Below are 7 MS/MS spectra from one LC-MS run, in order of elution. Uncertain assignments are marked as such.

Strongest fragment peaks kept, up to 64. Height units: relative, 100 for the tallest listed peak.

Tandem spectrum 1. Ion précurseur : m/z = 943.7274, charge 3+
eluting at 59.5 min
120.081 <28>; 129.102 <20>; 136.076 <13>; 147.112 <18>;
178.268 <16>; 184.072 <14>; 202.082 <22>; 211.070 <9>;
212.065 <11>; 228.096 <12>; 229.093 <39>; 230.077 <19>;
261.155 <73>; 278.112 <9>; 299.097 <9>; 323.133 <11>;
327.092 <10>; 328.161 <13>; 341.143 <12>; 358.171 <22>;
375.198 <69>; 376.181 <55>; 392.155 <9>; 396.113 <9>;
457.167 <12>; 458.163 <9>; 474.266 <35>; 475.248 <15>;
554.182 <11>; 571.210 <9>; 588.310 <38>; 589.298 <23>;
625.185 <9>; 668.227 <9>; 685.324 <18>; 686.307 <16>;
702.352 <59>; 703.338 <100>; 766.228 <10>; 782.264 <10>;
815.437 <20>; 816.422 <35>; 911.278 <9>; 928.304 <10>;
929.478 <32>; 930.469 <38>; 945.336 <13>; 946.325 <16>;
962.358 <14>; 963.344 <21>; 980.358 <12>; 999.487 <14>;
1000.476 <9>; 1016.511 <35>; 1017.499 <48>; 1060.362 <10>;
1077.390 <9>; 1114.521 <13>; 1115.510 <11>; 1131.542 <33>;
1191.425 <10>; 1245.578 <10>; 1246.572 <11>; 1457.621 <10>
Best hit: GTSNNNN(deam)NYNNFDNNNSNIN(deam)NVNNK
How sure: unlikely
Not ruled out: GTSNNNN(deam)NYNNFDNNNSN(deam)INNVNNK - unlikely; GTSNNNN(deam)NYNNFDNNNSNINN(deam)VNNK - unlikely; GTSNNNNN(deam)YNNFDNNNSNIN(deam)NVNNK - unlikely
Neutral mass: 2828.160 Da
Fragment ions for the first candidate: 120.081 -> imm(F) | 129.102 -> y1-H2O | 136.076 -> imm(Y) | 147.112 -> y1 | 184.072 -> SN-H2O internal | 202.082 -> SN internal | 228.096 -> b3-H2O | 229.093 -> NN internal | 230.077 -> NN(deam) internal | 261.155 -> y2 | 278.112 -> NY internal | 328.161 -> NVN internal | 358.171 -> y3-NH3 | 375.198 -> y3 | 392.155 -> NYN internal | 457.167 -> b5-NH3 | 458.163 -> NNNN(deam) internal | 474.266 -> y4 | 571.210 -> b6-NH3 | 588.310 -> y5 | 686.307 -> y6-NH3 | 703.338 -> y6 | 816.422 -> y7 | 930.469 -> y8 | 962.358 -> b9-H2O | 963.344 -> b9-NH3 | 980.358 -> b9 | 999.487 -> y9-H2O | 1000.476 -> y9-NH3 | 1017.499 -> y9 | 1077.390 -> b10-NH3 | 1114.521 -> y10-NH3 | 1131.542 -> y10 | 1191.425 -> b11-NH3 | 1245.578 -> y11 | 1246.572 -> y11 iso1 | 1457.621 -> y13-NH3

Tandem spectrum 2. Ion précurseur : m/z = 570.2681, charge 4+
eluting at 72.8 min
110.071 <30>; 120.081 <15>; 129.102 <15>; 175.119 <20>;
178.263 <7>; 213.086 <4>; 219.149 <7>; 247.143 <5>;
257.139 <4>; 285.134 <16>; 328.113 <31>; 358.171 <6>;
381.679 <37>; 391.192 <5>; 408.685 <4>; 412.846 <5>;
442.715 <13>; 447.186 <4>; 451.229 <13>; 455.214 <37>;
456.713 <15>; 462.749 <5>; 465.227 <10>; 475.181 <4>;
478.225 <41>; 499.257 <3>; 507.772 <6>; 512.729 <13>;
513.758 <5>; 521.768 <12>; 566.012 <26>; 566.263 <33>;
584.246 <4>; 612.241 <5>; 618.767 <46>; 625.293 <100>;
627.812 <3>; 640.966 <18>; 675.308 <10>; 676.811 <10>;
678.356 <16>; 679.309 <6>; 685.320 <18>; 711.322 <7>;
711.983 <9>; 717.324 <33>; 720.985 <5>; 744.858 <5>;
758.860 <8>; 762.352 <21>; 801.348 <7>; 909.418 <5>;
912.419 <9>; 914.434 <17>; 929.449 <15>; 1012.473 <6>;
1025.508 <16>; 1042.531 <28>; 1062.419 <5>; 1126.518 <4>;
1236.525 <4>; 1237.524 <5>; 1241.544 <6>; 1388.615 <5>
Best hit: KNDTH(cam)YLLPDDFHFSTDR
How sure: likely
Neutral mass: 2277.043 Da
Fragment ions: 110.071 -> imm(H) | 120.081 -> imm(F) | 175.119 -> y1 | 213.086 -> PD internal | 257.139 -> FH-CO internal | 285.134 -> FH internal | 328.113 -> PDD internal | 358.171 -> b3 | 381.679 -> y6 2+ | 391.192 -> y3 | 408.685 -> b6 2+ | 412.846 -> y10 3+ | 455.214 -> y7 2+ | 456.713 -> b7-NH3 2+ | 465.227 -> b7 2+ | 475.181 -> PDDF internal | 478.225 -> y4 | 512.729 -> y8 2+ | 521.768 -> b8 2+ | 566.012 -> parent-NH3 4+ | 566.263 -> parent-NH3 4+ iso1 | 612.241 -> PDDFH internal | 618.767 -> y10 2+ | 625.293 -> y5 | 627.812 -> b10 2+ | 640.966 -> y15 3+ | 675.308 -> y11 2+ | 676.811 -> b11-NH3 2+ | 679.309 -> y16 3+ | 685.320 -> b11 2+ | 717.324 -> y17 3+ | 758.860 -> b12 2+ | 762.352 -> y6 | 909.418 -> y7 | 912.419 -> b7-NH3 | 929.449 -> b7 | 1025.508 -> b8-NH3 | 1042.531 -> b8 | 1236.525 -> y10 | 1237.524 -> y10 iso1

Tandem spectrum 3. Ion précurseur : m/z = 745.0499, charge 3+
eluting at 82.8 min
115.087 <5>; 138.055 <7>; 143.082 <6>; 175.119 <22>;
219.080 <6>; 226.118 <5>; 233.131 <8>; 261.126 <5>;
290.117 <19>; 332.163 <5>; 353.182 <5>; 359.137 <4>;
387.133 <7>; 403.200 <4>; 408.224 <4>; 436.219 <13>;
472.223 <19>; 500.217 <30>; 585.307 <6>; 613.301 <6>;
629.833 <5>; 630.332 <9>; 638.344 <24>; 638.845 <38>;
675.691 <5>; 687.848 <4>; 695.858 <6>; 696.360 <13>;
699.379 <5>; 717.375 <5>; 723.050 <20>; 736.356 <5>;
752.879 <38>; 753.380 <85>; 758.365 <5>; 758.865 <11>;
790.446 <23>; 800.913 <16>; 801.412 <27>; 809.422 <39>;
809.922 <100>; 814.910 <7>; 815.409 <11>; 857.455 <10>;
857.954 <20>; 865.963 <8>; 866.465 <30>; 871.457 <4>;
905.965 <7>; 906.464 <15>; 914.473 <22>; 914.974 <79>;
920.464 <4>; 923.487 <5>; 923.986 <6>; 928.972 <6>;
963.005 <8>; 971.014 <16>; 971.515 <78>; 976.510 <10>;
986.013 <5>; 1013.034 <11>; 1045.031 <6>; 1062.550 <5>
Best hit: AAMLNLINDNN(deam)TRPYILER at M+1
How sure: possible
Not ruled out: AAMLN(deam)LINDN(deam)NTRPYILER - unlikely; AAMLN(deam)LINDNN(deam)TRPYILER - unlikely
Neutral mass: 2232.128 Da (M+1 peak)
Fragment ions for the first candidate: 115.087 -> a2 | 143.082 -> b2 | 175.119 -> y1 | 233.131 -> PY-CO internal | 261.126 -> PY internal | 629.833 -> y10-H2O 2+ | 630.332 -> y10-NH3 2+ | 638.845 -> y10 2+ | 687.848 -> y11-NH3 2+ | 696.360 -> y11 2+ | 753.380 -> y12 2+ | 790.446 -> y6 | 800.913 -> y13-H2O 2+ | 801.412 -> y13-NH3 2+ | 809.922 -> y13 2+ | 857.455 -> y14-H2O 2+ | 857.954 -> y14-NH3 2+ | 866.465 -> y14 2+ | 914.473 -> y15-H2O 2+ | 914.974 -> y15-NH3 2+ | 923.487 -> y15 2+ | 923.986 -> y15 2+ iso1 | 971.014 -> y16-H2O 2+ | 971.515 -> y16-NH3 2+

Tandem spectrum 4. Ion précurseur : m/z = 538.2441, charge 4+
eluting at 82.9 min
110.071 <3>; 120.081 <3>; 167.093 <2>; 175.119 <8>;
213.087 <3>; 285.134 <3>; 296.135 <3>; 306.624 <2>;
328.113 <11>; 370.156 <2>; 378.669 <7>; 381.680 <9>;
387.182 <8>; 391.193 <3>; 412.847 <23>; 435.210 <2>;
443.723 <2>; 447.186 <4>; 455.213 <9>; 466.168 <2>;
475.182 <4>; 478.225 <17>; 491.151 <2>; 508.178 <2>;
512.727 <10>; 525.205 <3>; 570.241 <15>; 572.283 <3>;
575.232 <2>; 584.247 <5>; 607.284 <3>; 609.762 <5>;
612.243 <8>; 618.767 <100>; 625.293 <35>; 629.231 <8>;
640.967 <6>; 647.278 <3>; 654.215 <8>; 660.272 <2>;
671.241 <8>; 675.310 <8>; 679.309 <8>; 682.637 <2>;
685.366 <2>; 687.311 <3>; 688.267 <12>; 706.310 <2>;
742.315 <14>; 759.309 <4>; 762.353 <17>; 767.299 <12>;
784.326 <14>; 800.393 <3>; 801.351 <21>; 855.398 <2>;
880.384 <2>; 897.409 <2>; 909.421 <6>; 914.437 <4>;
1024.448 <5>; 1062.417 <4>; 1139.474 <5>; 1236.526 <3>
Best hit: NDTH(cam)YLLPDDFHFSTDR
How sure: possible
Not ruled out: ND(cam)THYLLPDDFHFSTDR - unlikely
Neutral mass: 2148.947 Da
Fragment ions for the first candidate: 110.071 -> imm(H) | 120.081 -> imm(F) | 175.119 -> y1 | 213.087 -> PD internal | 285.134 -> FH internal | 296.135 -> TH(cam) internal | 328.113 -> PDD internal | 381.680 -> y6 2+ | 391.193 -> y3 | 412.847 -> y10 3+ | 455.213 -> y7 2+ | 475.182 -> PDDF internal | 478.225 -> y4 | 508.178 -> b4-NH3 | 512.727 -> y8 2+ | 525.205 -> b4 | 570.241 -> y9 2+ | 572.283 -> TH(cam)YL internal | 607.284 -> y14 3+ | 609.762 -> y10-H2O 2+ | 612.243 -> PDDFH internal | 618.767 -> y10 2+ | 625.293 -> y5 | 640.967 -> y15 3+ | 660.272 -> a5 | 671.241 -> b5-NH3 | 675.310 -> y11 2+ | 679.309 -> y16 3+ | 688.267 -> b5 | 759.309 -> PDDFHF internal | 762.353 -> y6 | 784.326 -> b6-NH3 | 801.351 -> b6 | 880.384 -> b14 2+ | 897.409 -> b7-NH3 | 909.421 -> y7 | 914.437 -> b7 | 1024.448 -> y8 | 1139.474 -> y9 | 1236.526 -> y10

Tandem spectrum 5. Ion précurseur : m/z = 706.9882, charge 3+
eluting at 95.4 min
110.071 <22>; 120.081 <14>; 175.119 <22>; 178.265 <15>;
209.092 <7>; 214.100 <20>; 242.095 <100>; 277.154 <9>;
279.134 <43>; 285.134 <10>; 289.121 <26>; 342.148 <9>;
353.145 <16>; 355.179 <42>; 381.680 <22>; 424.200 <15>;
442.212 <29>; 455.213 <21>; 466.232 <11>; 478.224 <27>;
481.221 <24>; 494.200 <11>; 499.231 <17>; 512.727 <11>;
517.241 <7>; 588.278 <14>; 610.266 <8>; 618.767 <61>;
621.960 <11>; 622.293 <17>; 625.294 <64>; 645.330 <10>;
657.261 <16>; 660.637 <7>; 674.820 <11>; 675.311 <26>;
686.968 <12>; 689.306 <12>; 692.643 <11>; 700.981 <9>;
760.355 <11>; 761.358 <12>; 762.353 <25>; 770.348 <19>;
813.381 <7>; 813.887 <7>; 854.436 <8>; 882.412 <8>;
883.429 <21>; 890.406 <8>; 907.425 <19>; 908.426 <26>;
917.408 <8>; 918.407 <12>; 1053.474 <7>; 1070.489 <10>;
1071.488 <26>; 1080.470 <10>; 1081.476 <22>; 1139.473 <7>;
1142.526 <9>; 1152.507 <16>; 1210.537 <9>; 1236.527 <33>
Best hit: (+26)-NDTHYLLPDDFHFSTDR
How sure: likely
Neutral mass: 2117.943 Da
Fragment ions: 110.071 -> imm(H) | 120.081 -> imm(F) | 175.119 -> y1 | 277.154 -> YL internal | 285.134 -> FH internal | 381.680 -> y6 2+ | 455.213 -> y7 2+ | 478.224 -> y4 | 494.200 -> b4 | 512.727 -> y8 2+ | 588.278 -> y14 3+ | 618.767 -> y10 2+ | 621.960 -> y15 3+ | 622.293 -> y15 3+ iso1 | 625.294 -> y5 | 657.261 -> b5 | 675.311 -> y11 2+ | 700.981 -> parent-H2O 3+ | 762.353 -> y6 | 770.348 -> b6 | 813.381 -> y13 2+ | 813.887 -> y13 2+ iso1 | 883.429 -> b7 | 1139.473 -> y9 | 1210.537 -> b10 | 1236.527 -> y10

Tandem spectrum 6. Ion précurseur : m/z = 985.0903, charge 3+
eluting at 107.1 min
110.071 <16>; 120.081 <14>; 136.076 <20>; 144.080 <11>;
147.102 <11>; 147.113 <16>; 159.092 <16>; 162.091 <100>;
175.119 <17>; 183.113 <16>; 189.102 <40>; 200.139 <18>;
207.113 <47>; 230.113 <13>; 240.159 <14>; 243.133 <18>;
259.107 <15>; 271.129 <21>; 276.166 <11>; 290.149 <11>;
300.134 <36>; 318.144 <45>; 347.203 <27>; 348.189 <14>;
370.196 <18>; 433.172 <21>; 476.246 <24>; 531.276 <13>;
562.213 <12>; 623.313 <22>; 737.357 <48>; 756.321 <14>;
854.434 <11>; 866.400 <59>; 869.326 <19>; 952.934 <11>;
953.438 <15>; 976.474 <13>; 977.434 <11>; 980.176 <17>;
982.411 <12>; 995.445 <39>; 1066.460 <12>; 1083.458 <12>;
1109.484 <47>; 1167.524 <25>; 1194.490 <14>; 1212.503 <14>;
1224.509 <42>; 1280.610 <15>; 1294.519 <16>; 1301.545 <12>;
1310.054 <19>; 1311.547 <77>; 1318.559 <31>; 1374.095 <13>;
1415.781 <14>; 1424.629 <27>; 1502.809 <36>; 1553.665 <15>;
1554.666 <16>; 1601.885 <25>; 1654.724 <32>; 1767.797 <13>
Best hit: (ac)-FQDEEQTEHLTELSDNEENFEATR
How sure: probable
Theoretical neutral mass: 2952.2533 Da | Mass error: -1.4 ppm | Explained intensity: 62% | Bond coverage: 19 of 23 | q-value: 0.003 | Neutral mass: 2952.249 Da
Fragment ions: 110.071 -> imm(H) | 120.081 -> imm(F) | 162.091 -> a1 | 175.119 -> y1 | 230.113 -> y4-NH3 2+ | 243.133 -> EL internal | 276.166 -> y2 | 290.149 -> a2 | 300.134 -> b2-H2O | 318.144 -> b2 | 347.203 -> y3 | 433.172 -> b3 | 476.246 -> y4 | 562.213 -> b4 | 623.313 -> y5 | 737.357 -> y6 | 756.321 -> b12-H2O 2+ | 866.400 -> y7 | 952.934 -> y16 2+ | 953.438 -> y16 2+ iso1 | 977.434 -> y8-H2O | 995.445 -> y8 | 1109.484 -> y9 | 1224.509 -> y10 | 1294.519 -> y11-NH3 | 1310.054 -> y22-NH3 2+ | 1311.547 -> y11 | 1318.559 -> y22 2+ | 1424.629 -> y12 | 1553.665 -> y13 | 1554.666 -> y13 iso1 | 1654.724 -> y14 | 1767.797 -> y15

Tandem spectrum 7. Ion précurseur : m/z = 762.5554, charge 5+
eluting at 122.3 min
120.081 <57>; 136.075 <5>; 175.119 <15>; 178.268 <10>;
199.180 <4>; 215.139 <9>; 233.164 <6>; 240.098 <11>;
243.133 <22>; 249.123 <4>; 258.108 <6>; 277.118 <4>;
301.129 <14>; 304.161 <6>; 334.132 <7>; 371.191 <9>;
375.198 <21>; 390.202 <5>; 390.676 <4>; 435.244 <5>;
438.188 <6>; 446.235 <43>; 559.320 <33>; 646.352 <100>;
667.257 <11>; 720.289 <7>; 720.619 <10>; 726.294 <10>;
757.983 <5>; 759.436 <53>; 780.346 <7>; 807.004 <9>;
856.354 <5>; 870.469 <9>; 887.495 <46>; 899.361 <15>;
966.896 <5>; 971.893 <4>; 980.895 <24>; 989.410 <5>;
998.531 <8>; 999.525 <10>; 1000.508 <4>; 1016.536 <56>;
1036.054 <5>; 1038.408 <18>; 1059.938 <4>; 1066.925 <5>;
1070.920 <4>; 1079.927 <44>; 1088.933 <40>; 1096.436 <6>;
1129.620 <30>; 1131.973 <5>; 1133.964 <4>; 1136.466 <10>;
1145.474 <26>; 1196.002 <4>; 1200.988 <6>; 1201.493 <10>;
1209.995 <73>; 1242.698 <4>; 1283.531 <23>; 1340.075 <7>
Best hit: YHHNDISNDSQSHFDYN(deam)TLEFIIEQLSIAAER at M+1
How sure: probable
Theoretical neutral mass: 3806.7449 Da | Explained intensity: 90% | Bond coverage: 22 of 31 | Neutral mass: 3807.741 Da (M+1 peak)
Fragment ions: 120.081 -> imm(F) | 136.075 -> imm(Y) | 175.119 -> y1 | 215.139 -> TL internal | 240.098 -> EQ-H2O internal | 243.133 -> LE internal | 249.123 -> EF-CO internal | 258.108 -> EQ internal | 277.118 -> EF internal | 301.129 -> b2 | 304.161 -> y2 | 334.132 -> b5 2+ | 371.191 -> IEQ internal | 375.198 -> y3 | 390.202 -> LEF internal | 390.676 -> b6 2+ | 435.244 -> y8-H2O 2+ | 438.188 -> b3 | 446.235 -> y4 | 559.320 -> y5 | 646.352 -> y6 | 667.257 -> b5 | 726.294 -> b18 3+ | 759.436 -> y7 | 780.346 -> b6 | 807.004 -> b20 3+ | 870.469 -> y8-NH3 | 887.495 -> y8 | 899.361 -> b15 2+ | 971.893 -> b16-H2O 2+ | 980.895 -> b16 2+ | 998.531 -> y9-H2O | 1016.536 -> y9 | 1038.408 -> b17 2+ | 1079.927 -> b18-H2O 2+ | 1088.933 -> b18 2+ | 1096.436 -> b9 | 1129.620 -> y10 | 1136.466 -> b19-H2O 2+ | 1145.474 -> b19 2+ | 1200.988 -> b20-H2O 2+ | 1201.493 -> b20-NH3 2+ | 1209.995 -> b20 2+ | 1242.698 -> y11 | 1283.531 -> b21 2+ | 1340.075 -> b22 2+

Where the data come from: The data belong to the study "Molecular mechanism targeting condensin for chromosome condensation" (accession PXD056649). Sample source (organism): Saccharomyces cerevisiae. Crosslinking mass spectrometry of recombinant budding yeast proteins to map how the shugoshin Sgo1 binds the condensin subunit Ycg1. Full-length Sgo1 with the condensin holo-complex, and an Sgo1 fragment (350-590) with a Ycg1-Brn1 subcomplex, were crosslinked with BS3 or EDC and the crosslinked bands were digested and analysed. Enzyme: trypsin. Recorded on Orbitrap Fusion Lumos.